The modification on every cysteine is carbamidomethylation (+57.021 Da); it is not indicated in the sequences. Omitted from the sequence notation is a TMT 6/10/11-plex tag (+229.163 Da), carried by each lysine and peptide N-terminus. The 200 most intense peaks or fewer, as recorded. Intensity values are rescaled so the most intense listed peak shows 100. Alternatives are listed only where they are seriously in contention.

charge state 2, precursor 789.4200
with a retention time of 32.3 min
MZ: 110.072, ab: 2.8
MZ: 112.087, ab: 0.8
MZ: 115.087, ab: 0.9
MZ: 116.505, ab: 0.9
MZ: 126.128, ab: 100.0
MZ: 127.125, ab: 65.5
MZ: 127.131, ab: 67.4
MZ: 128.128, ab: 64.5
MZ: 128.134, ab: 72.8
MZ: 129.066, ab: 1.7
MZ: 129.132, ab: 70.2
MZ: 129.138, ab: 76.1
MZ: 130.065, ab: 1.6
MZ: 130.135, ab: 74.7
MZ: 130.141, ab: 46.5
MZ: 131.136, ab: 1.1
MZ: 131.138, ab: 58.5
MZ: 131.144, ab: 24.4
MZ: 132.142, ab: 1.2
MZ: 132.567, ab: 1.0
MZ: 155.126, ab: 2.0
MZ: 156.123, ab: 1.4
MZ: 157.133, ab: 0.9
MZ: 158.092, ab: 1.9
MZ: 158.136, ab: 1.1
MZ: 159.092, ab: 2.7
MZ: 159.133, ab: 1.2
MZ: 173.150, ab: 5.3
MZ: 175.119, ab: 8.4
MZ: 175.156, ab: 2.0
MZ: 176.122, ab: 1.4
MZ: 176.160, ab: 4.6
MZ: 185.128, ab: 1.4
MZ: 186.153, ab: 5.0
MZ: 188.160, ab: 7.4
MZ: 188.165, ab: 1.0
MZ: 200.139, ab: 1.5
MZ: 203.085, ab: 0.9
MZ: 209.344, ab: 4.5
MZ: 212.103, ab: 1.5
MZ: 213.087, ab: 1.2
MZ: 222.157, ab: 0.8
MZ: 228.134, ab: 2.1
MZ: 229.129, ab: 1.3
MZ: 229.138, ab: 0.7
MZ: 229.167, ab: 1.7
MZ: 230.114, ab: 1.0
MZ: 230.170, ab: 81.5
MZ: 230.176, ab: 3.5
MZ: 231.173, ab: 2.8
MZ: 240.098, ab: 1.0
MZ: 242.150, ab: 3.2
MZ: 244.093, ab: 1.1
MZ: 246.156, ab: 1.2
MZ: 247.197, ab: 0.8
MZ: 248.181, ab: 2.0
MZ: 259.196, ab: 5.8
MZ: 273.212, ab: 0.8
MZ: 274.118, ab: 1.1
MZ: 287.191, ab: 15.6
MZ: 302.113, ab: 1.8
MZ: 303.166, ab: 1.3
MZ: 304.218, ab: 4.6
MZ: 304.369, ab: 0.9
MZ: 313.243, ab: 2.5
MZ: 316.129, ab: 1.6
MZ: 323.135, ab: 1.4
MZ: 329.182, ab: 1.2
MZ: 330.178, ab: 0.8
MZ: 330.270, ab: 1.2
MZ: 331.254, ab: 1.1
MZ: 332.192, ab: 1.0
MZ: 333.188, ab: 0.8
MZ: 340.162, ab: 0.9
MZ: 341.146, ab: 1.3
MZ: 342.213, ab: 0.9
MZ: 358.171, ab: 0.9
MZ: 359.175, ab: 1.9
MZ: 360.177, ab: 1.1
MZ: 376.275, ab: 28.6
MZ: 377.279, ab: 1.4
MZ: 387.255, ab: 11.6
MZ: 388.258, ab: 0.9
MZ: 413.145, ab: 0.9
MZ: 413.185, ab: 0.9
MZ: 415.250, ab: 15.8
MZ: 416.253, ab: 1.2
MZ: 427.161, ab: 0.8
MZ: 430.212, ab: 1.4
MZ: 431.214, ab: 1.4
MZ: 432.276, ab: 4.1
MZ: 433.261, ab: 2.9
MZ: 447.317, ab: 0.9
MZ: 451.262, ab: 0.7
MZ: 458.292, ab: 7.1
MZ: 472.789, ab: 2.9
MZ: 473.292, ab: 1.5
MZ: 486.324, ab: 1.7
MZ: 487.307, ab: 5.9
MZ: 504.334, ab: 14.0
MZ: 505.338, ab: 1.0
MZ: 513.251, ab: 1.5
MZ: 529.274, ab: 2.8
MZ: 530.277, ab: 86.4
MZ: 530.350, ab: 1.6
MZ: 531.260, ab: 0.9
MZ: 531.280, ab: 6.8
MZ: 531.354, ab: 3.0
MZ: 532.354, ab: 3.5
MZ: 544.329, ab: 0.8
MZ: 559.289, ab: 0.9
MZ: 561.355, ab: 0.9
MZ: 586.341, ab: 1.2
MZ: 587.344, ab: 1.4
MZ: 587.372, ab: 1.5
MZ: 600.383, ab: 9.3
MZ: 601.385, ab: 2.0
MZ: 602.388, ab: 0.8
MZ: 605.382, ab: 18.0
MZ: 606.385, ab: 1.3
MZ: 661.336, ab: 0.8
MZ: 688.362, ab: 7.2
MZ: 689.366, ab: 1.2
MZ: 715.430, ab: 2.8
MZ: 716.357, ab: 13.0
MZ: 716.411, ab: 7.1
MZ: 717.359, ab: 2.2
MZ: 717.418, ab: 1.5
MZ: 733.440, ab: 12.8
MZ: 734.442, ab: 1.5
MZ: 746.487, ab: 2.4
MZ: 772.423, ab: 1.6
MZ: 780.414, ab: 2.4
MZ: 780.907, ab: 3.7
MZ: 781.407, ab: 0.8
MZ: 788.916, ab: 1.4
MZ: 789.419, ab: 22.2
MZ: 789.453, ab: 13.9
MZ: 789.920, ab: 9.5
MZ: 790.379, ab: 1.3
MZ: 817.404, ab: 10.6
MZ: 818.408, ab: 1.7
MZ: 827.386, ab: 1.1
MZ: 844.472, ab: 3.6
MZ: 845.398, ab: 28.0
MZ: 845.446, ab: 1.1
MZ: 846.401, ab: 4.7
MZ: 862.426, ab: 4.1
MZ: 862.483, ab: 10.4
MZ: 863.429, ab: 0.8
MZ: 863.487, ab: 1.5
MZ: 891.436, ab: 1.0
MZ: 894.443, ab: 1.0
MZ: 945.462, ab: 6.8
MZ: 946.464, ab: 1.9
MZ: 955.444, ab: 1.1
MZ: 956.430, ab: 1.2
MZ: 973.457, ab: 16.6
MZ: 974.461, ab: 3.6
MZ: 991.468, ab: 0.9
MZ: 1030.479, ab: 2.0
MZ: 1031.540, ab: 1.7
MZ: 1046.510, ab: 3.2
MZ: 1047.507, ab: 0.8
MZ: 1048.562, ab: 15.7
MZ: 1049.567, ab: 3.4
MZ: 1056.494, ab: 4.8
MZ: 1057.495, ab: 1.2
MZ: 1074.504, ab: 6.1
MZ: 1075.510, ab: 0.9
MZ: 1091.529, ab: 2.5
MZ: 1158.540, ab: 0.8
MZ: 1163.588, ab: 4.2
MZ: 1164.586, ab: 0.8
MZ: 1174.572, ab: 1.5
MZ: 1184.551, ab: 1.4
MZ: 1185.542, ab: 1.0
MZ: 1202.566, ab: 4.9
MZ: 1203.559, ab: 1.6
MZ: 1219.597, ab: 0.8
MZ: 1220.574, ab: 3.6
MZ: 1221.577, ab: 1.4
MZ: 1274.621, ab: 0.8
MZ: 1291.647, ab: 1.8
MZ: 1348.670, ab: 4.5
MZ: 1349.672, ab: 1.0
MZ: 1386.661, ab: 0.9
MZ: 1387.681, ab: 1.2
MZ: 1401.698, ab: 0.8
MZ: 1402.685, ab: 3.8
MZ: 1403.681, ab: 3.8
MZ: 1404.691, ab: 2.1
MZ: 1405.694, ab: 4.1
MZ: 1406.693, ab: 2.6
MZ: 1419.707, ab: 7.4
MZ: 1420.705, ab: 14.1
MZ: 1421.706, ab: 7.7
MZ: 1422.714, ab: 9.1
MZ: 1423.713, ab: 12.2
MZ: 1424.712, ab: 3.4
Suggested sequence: GQDWEQTQK (99%)
Calculated monoisotopic mass: 1576.8251 Da
Error: +0.2 ppm
Intensity explained: 82%
Backbone bonds with an ion: 8 of 8
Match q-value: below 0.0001
Species: Homo sapiens
Measured neutral mass: 1576.825 Da
Order taken from the database: none
Fragment annotation: 376.275: y1; 504.334: y2; 605.382: y3; 733.440: y4; 862.483: y5; 1048.562: y6; 1163.588: y7; 1291.647: y8; 287.191: b1; 415.250: b2; 530.277: b3; 716.357: b4; 845.398: b5; 973.457: b6; 1074.504: b7; 1202.566: b8; 486.324: y2-H2O; 487.307: y2-NH3; 587.372: y3-H2O; 715.430: y4-H2O; 716.411: y4-NH3; 844.472: y5-H2O; 1031.540: y6-NH3; 1274.621: y8-NH3; 513.251: b3-NH3; 827.386: b5-H2O; 955.444: b6-H2O; 956.430: b6-NH3; 1056.494: b7-H2O; 1184.551: b8-H2O; 259.196: a1; 387.255: a2; 688.362: a4; 817.404: a5; 945.462: a6; 1046.510: a7; 1174.572: a8; 780.414: precursor-H2O++; 780.907: precursor-NH3++; 789.419: precursor++; 212.103: QT-H2O internal; 230.114: QT internal; 244.093: QD internal; 274.118: DW-CO internal; 302.113: DW internal; 316.129: WE internal; 340.162: QTQ-H2O internal; 358.171: QTQ internal; 159.092: imm W; 230.170: whole tag; 126.128: reporter ion; 127.125: reporter ion; 127.131: reporter ion; 128.128: reporter ion; 128.134: reporter ion; 129.132: reporter ion; 129.138: reporter ion; 130.135: reporter ion; 130.141: reporter ion; 131.136: reporter ion; 131.138: reporter ion; 131.144: reporter ion; 132.142: reporter ion 13C; 231.173: whole tag 13C; 377.279: y1 13C; 388.258: a2 13C; 416.253: b2 13C; 505.338: y2 13C; 531.280: b3 13C; 606.385: y3 13C; 689.366: a4 13C; 717.359: b4 13C; 717.418: y4-NH3 13C; 734.442: y4 13C; 781.407: precursor-NH3++ 13C; 789.920: precursor++ 13C; 818.408: a5 13C; 846.401: b5 13C; 863.487: y5 13C; 946.464: a6 13C; 974.461: b6 13C; 1047.507: a7 13C; 1049.567: y6 13C; 1057.495: b7-H2O 13C; 1075.510: b7 13C; 1164.586: y7 13C; 1203.559: b8 13C

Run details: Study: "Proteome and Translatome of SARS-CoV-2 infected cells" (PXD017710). The sample originates from Homo sapiens. Recorded for this sample: run type: fraction series; material: cells; fraction: 3. For digestion, trypsin was used. Instrument: Q Exactive HF (fragmentation by HCD).